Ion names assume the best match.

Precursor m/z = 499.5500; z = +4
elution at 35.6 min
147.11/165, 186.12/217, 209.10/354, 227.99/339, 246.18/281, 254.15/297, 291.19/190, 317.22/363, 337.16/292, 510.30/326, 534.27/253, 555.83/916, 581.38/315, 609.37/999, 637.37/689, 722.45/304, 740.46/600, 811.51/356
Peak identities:
y1 +K: 147.11
y2 +V: 246.18
y3 +A: 317.22
y7: 740.46
y8 +A: 811.51
y12++: 555.83
y13++ +Y: 637.37
b6: 510.30
b7 +V: 609.37
b8 +L: 722.45
a7: 581.38
int GK: 186.12
int VPG: 254.15
ID: AGKVPGVLYGGGKAPVNIAVK (strong, 90%)
Modifications: none; Molecular formula: C92H155N25O24; Calculated monoisotopic mass: 1994.1677 Da; Share of listed intensity explained: 80%; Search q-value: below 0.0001; Protein: Large ribosomal subunit protein bL25 (rplY, B8GZU9); Order not fixed by the main ion series: A1-G6, G10-K13, P15-I18

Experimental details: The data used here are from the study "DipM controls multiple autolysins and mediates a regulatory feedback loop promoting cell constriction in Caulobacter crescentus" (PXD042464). The sample comes from Caulobacter vibrioides. Recorded for this sample: strain: NA1000 derivative; material: cells; extract: anti-FLAG co-immunoprecipitation after formaldehyde crosslinking. For digestion, trypsin was used. Instrument: Q Exactive Plus (fragmentation by HCD).